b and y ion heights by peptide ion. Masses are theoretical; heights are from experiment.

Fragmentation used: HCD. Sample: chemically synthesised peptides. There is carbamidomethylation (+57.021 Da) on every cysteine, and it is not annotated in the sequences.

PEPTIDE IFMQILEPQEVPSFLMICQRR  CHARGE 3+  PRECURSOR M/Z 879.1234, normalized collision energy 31
175.119  2 [y1+]
261.160  20 [b2+]
392.200  3 [b3+]
520.259  13 [b4+]
633.343  7 [b5+]
654.339  4 [y10++]
703.873  5 [y11++]
746.427  2 [b6+]
768.395  2 [y12++]
832.424  2 [y13++]
863.434  1 [y6+]
880.950  100 [y14++]
945.472  30 [y15++]
1002.014  54 [y16++]
1058.556  20 [y17++]
1122.585  10 [y18++]
1123.586  9 [y8+]
1188.105  9 [y19++]
1261.640  1 [y20++]
1307.671  2 [y10+]

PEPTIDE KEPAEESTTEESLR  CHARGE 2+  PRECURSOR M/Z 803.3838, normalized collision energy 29
175.119  3 [y1+]
258.145  9 [b2+]
288.203  1 [y2+]
355.198  1 [b3+]
375.235  5 [y3+]
426.235  2 [b4+]
504.278  4 [y4+]
555.277  3 [b5+]
590.770  1 [y10++]
616.270  1 [b11++]
626.289  1 [y11++]
633.320  3 [y5+]
674.815  100 [y12++]
684.320  2 [b6+]
716.328  1 [b13++]
734.368  6 [y6+]
739.336  4 [y13++]
771.352  1 [b7+]
835.416  7 [y7+]
872.400  1 [b8+]
922.448  15 [y8+]
973.447  1 [b9+]
1051.490  12 [y9+]
1102.490  1 [b10+]
1180.533  12 [y10+]
1231.532  1 [b11+]
1251.570  7 [y11+]
1318.564  1 [b12+]
1348.623  40 [y12+]
1431.649  1 [b13+]
1477.665  4 [y13+]

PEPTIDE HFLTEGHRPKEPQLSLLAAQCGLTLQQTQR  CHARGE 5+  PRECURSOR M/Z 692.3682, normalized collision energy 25
175.119  10 [y1+]
285.135  8 [b2+]
303.178  9 [y2+]
330.675  5 [y5++]
387.217  6 [y6++]
404.225  19 [y3+]
437.741  10 [y7++]
489.749  5 [b8++]
494.283  2 [y8++]
519.936  2 [b13+++]
522.793  2 [y9++]
532.284  32 [y4+]
557.630  7 [b14+++]
586.641  6 [b15+++]
602.809  7 [y10++]
624.336  25 [b16+++]
628.309  4 [b5+]
660.342  76 [y5+]
662.030  36 [b17+++]
666.838  4 [y11++]
666.844  4 [b11++]
685.709  100 [b18+++]
709.388  58 [b19+++]
737.875  2 [y13++]
752.075  55 [b20+++]
773.426  50 [y6+]
779.400  2 [b13++]
794.417  30 [y14++]
795.097  7 [y21+++]
805.418  11 [b21+++]
822.389  1 [b7+]
824.425  42 [b22+++]
835.942  2 [b14++]
862.120  9 [b23+++]
874.474  72 [y7+]
879.458  4 [b15++]
895.802  5 [b24+++]
936.000  6 [b16++]
987.558  6 [y8+]
992.542  7 [b17++]
1028.060  5 [b18++]
1044.580  16 [y9+]
1063.573  9 [y19++]
1063.579  9 [b19++]
1127.608  5 [b20++]
1128.094  6 [y20++]
1204.610  10 [y10+]
1236.134  3 [b22++]

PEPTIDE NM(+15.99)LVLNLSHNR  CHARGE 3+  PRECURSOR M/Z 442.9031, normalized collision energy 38
175.119  69 [y1+]
213.614  16 [y3++]
257.130  9 [y4++]
262.086  37 [b2+]
289.162  32 [y2+]
313.672  5 [y5++]
370.694  14 [y6++]
375.170  16 [b3+]
426.221  51 [y3+]
427.236  29 [y7++]
476.770  9 [y8++]
513.253  100 [y4+]
626.337  46 [y5+]
740.380  67 [y6+]
853.464  38 [y7+]

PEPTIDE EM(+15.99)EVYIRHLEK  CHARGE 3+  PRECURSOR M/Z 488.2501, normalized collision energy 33
147.113  45 [y1+]
276.155  17 [y2+]
277.085  7 [b2+]
341.703  8 [y5++]
389.239  9 [y3+]
398.245  13 [y6++]
406.128  1 [b3+]
479.777  100 [y7++]
526.298  8 [y4+]
529.311  47 [y8++]
593.833  98 [y9++]
658.819  1 [b10++]
667.350  7 [y10++]
682.399  14 [y5+]
795.484  8 [y6+]
958.547  17 [y7+]
1057.615  2 [y8+]

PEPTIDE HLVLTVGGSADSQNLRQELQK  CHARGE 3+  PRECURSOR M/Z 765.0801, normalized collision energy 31
147.113  25 [y1+]
251.150  100 [b2+]
275.171  11 [y2+]
332.213  36 [b6++]
350.219  38 [b3+]
388.255  9 [y3+]
463.303  17 [b4+]
564.350  8 [b5+]
622.341  18 [y10++]
679.855  5 [y11++]
715.373  5 [y12++]
787.400  10 [y14++]
815.911  45 [y15++]
865.445  32 [y16++]
915.969  45 [y17++]
953.492  13 [b18++]
972.511  42 [y18++]
1022.045  62 [y19++]
1028.585  13 [y8+]
1078.587  17 [y20++]
1243.675  8 [y10+]

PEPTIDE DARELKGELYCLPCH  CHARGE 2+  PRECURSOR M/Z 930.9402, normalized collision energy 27
156.077  61 [y1+]
316.107  7 [y2+]
413.160  100 [y3+]
526.244  19 [y4+]
585.299  8 [b5+]
686.275  11 [y5+]
713.394  14 [b6+]
853.405  24 [b14++]
873.427  42 [y14++]
899.458  18 [b8+]
962.422  9 [y7+]
1148.486  10 [y9+]
1175.605  13 [b10+]
1448.720  24 [b12+]

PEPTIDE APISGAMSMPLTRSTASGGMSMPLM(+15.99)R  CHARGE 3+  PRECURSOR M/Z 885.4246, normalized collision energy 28
169.097  68 [b2+]
175.119  5 [y1+]
282.181  23 [b3+]
369.213  23 [b4+]
426.235  14 [b5+]
497.272  25 [b6+]
532.291  7 [y4+]
628.312  11 [b7+]
715.344  8 [b8+]
750.364  4 [y6+]
751.379  6 [b15++]
799.876  5 [y15++]
846.385  8 [b9+]
856.418  9 [y16++]
904.944  63 [y17++]
970.465  28 [y18++]
995.447  7 [y9+]
1013.981  54 [y19++]
1079.501  49 [y20++]
1115.020  26 [y21++]
1143.530  49 [y22++]
1187.046  100 [y23++]
1243.588  25 [y24++]

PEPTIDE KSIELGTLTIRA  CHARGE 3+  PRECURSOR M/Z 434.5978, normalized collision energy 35
180.124  1 [y3++]
216.134  3 [b2+]
229.634  1 [b4++]
230.648  3 [y4++]
246.156  7 [y2+]
286.176  1 [b5++]
287.190  2 [y5++]
314.687  1 [b6++]
329.218  5 [b3+]
359.240  31 [y3+]
458.261  17 [b4+]
460.288  100 [y4+]
472.277  1 [b9++]
487.287  1 [y9++]
571.345  5 [b5+]
573.372  22 [y5+]
628.366  6 [b6+]
674.420  4 [y6+]
729.414  6 [b7+]
731.441  4 [y7+]
842.498  1 [b8+]
844.525  1 [y8+]

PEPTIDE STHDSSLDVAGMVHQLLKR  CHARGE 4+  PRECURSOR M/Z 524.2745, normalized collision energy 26
175.119  2 [y1+]
189.087  1 [b2+]
303.214  1 [y2+]
308.122  1 [b6++]
326.146  1 [b3+]
329.224  1 [y5++]
342.208  1 [y8+++]
361.215  2 [y9+++]
364.664  2 [b7++]
384.894  10 [y10+++]
397.753  5 [y6++]
416.298  1 [y3+]
417.917  8 [y11+++]
422.178  21 [b8++]
441.173  1 [b4+]
447.288  6 [y7++]
456.259  3 [y12+++]
471.712  11 [b9++]
493.954  1 [y13+++]
507.230  5 [b10++]
512.808  6 [y8++]
528.205  2 [b5+]
529.382  1 [y4+]
535.741  1 [b11++]
541.319  88 [y9++]
576.837  100 [y10++]
615.237  9 [b6+]
626.371  22 [y11++]
636.004  1 [y17+++]
657.441  2 [y5+]
683.885  25 [y12++]
728.321  4 [b7+]
740.427  1 [y13++]
794.500  2 [y6+]
843.348  32 [b8+]
893.568  1 [y7+]
942.416  5 [b9+]
1013.453  1 [b10+]
1070.475  1 [b11+]
1152.667  1 [y10+]

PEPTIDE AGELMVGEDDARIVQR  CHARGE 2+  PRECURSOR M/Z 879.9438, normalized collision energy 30
175.119  65 [y1+]
258.108  36 [b3+]
303.178  11 [y2+]
371.193  32 [b4+]
486.765  25 [y8++]
502.233  50 [b5+]
579.797  12 [y10++]
601.301  45 [b6+]
629.331  15 [y11++]
658.323  8 [b7+]
694.851  14 [y12++]
742.468  84 [y6+]
751.393  100 [y13++]
844.425  9 [y15++]
857.495  42 [y7+]
902.392  10 [b9+]
972.522  15 [y8+]
1017.419  14 [b10+]
1158.586  12 [y10+]
1584.769  32 [b15+]

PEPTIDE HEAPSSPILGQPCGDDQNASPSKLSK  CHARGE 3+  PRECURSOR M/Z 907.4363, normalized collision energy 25
147.113  3 [y1+]
234.145  12 [y2+]
267.109  85 [b2+]
338.146  54 [b3+]
347.229  9 [y3+]
353.661  14 [b7++]
410.203  15 [b8++]
435.199  1 [b4+]
466.264  2 [y9++]
466.745  26 [b9++]
475.324  3 [y4+]
495.256  14 [b10++]
522.231  2 [b5+]
530.293  13 [y10++]
559.285  4 [b11++]
562.356  2 [y5+]
587.807  10 [y11++]
607.812  1 [b12++]
609.263  19 [b6+]
645.320  1 [y12++]
659.409  27 [y6+]
673.831  3 [y13++]
746.441  15 [y7+]
753.846  1 [y14++]
802.373  100 [y15++]
817.478  7 [y8+]
819.400  47 [b8+]
866.402  4 [y16++]
894.913  18 [y17++]
931.521  7 [y9+]
932.484  24 [b9+]
951.455  10 [y18++]
987.934  4 [b19++]
989.505  12 [b10+]
1056.523  10 [y20++]
1059.579  5 [y10+]
1100.039  2 [y21++]
1117.564  44 [b11+]
1143.555  2 [y22++]
1174.606  4 [y11+]
1192.082  37 [y23++]
1227.600  33 [y24++]
1244.082  3 [b24++]
1287.598  1 [b25++]
1289.633  2 [y12+]
1292.121  9 [y25++]
1346.655  6 [y13+]
1374.647  1 [b13+]
1506.685  2 [y14+]
1546.695  2 [b15+]
1603.738  26 [y15+]
1661.722  3 [b16+]

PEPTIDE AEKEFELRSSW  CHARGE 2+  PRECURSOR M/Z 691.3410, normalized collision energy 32
201.087  10 [b2+]
205.097  9 [y1+]
292.129  4 [y2+]
329.182  5 [b3+]
379.161  2 [y3+]
458.225  25 [b4+]
502.264  2 [b8++]
535.262  13 [y4+]
545.780  1 [b9++]
589.296  4 [b10++]
591.301  56 [y9++]
605.293  4 [b5+]
648.346  33 [y5+]
655.822  6 [y10++]
734.336  3 [b6+]
777.389  31 [y6+]
847.420  1 [b7+]
924.457  100 [y7+]
1003.521  2 [b8+]
1053.500  95 [y8+]
1090.553  1 [b9+]
1177.585  2 [b10+]
1181.595  23 [y9+]
1310.638  1 [y10+]

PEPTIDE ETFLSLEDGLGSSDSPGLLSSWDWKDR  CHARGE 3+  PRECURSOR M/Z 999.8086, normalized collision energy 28
175.119  56 [y1+]
231.098  15 [b2+]
290.146  12 [y2+]
378.166  53 [b3+]
418.241  7 [y3+]
491.250  15 [b4+]
540.249  16 [y8++]
578.282  12 [b5+]
596.791  16 [y9++]
604.320  50 [y4+]
691.366  8 [b6+]
719.347  17 [y5+]
730.370  43 [y12++]
773.886  25 [y13++]
831.400  11 [y14++]
874.916  10 [y15++]
905.426  20 [y6+]
918.432  34 [y16++]
946.942  86 [y17++]
992.457  46 [b9+]
992.458  46 [y7+]
1003.484  7 [y18++]
1031.995  56 [y19++]
1079.490  38 [y8+]
1089.509  51 [y20++]
1105.541  11 [b10+]
1154.030  95 [y21++]
1192.575  44 [y9+]
1210.572  54 [y22++]
1254.088  100 [y23++]
1305.659  11 [y10+]
1310.630  23 [y24++]
1362.680  21 [y11+]
1459.733  35 [y12+]
1546.765  22 [y13+]
1892.877  7 [y17+]